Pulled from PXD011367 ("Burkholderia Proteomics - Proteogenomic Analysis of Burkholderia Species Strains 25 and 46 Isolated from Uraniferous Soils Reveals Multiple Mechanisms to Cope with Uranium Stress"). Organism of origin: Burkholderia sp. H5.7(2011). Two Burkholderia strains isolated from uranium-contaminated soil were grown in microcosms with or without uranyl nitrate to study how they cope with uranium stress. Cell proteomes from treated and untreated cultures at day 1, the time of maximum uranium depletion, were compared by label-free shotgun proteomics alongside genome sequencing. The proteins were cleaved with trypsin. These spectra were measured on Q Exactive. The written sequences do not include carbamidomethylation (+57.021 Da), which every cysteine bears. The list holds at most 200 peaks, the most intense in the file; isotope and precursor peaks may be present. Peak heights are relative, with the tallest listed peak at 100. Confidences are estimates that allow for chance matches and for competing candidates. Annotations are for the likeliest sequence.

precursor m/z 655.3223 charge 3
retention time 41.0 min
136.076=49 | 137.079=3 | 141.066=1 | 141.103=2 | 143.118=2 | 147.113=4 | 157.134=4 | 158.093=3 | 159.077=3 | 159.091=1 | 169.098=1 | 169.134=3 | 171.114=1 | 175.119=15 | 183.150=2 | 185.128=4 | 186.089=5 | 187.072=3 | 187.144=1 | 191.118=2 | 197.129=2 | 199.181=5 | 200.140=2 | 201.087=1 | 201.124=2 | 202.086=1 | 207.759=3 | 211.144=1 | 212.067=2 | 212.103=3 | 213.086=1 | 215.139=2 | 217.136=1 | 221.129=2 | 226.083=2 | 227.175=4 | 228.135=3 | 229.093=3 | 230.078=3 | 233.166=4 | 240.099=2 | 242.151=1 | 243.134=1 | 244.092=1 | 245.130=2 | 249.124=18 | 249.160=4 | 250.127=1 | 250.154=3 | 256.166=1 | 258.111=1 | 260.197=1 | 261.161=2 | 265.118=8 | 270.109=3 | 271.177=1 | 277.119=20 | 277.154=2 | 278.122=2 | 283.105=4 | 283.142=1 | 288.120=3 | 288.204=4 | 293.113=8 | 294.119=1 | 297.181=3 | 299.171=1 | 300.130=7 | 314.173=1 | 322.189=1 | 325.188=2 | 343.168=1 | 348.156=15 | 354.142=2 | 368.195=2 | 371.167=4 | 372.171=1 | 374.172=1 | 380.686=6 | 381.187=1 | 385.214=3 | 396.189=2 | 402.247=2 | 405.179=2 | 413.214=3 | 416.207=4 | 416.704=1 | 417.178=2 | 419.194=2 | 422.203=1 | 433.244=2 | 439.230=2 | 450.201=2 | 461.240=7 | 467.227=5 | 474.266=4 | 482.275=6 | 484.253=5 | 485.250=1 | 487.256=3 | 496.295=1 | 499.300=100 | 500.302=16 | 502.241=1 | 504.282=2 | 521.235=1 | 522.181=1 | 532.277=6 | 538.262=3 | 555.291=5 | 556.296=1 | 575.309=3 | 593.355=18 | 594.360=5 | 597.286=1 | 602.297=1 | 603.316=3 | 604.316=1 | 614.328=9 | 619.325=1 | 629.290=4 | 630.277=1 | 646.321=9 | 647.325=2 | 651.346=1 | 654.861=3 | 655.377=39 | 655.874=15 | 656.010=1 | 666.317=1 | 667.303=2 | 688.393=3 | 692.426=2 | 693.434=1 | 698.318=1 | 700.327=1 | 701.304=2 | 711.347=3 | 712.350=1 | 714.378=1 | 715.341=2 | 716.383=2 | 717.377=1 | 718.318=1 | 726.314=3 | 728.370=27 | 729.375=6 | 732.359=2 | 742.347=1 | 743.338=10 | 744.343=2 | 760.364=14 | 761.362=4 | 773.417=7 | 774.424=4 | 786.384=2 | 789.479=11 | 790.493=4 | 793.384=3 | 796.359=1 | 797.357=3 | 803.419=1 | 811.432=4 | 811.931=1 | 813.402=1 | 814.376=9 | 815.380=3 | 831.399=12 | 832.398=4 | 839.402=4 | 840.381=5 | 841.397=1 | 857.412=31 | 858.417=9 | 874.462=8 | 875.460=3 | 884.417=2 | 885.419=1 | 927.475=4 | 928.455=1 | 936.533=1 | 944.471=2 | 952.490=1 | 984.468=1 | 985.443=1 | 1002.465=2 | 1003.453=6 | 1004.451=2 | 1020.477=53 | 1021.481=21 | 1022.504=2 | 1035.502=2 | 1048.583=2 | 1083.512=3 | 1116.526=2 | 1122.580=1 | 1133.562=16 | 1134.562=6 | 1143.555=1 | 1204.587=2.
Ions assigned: y1 = 175.119; y2 = 288.204; y3 = 402.247; y4 = 499.300; y4^2+ = 250.154; y5 = 614.328; y6 = 728.370; y7 = 857.412; y8 = 1020.477; y9 = 1133.562; b2 = 277.119; b3 = 348.156; b4 = 461.240; b5 = 532.277; b6 = 646.321; b7 = 760.364; b8 = 831.399; y1-NH3 = 158.093; y2-NH3 = 271.177; y4-NH3 = 482.275; y6-NH3 = 711.347; y7-H2O = 839.402; y7-NH3 = 840.381; y8-H2O = 1002.465; y8-NH3 = 1003.453; y9-NH3 = 1116.526; b6-NH3 = 629.290; b7-H2O = 742.347; b7-NH3 = 743.338; b8-NH3 = 814.376; a2 = 249.124; a4 = 433.244; a5 = 504.282; AL-CO internal = 157.134; AL internal = 185.128; AN internal = 186.089; NL-CO internal = 200.140; EA internal = 201.087; PN internal = 212.103; DP internal = 213.086; EN-H2O internal = 226.083; NL internal = 228.135; NN internal = 229.093; ND internal = 230.078; EN internal = 244.092; LY-CO internal = 249.160; ALA internal = 256.166; YE-CO internal = 265.118; LY internal = 277.154; YE internal = 293.113; LAN internal = 299.171; ANN internal = 300.130; EAL internal = 314.173; PNL internal = 325.188; ANNA internal = 371.167; LANN internal = 413.214; YEND internal = 522.181; imm Y = 136.076; imm Y 13C = 137.079; a2 13C = 250.127; b2 13C = 278.122; YE internal 13C = 294.119; ANNA internal 13C = 372.171; y4 13C = 500.302; b6 13C = 647.325; y6-NH3 13C = 712.350; y6 13C = 729.375; b7-NH3 13C = 744.343; b7 13C = 761.362; b8-NH3 13C = 815.380; b8 13C = 832.398; y7 13C = 858.417; y8-NH3 13C = 1004.451; y8 13C = 1021.481; y9 13C = 1134.562
Possible peptides:
1) FEALANNALYENDPNLR (confidence 0.99)
Precursor mass error: +0.8 ppm
Explained intensity: 65%
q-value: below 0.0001
From protein: Chaperone protein HtpG (htpG, A0AAW3MNB6)
Protein positions: 47-63
Observed mass: 1962.945 Da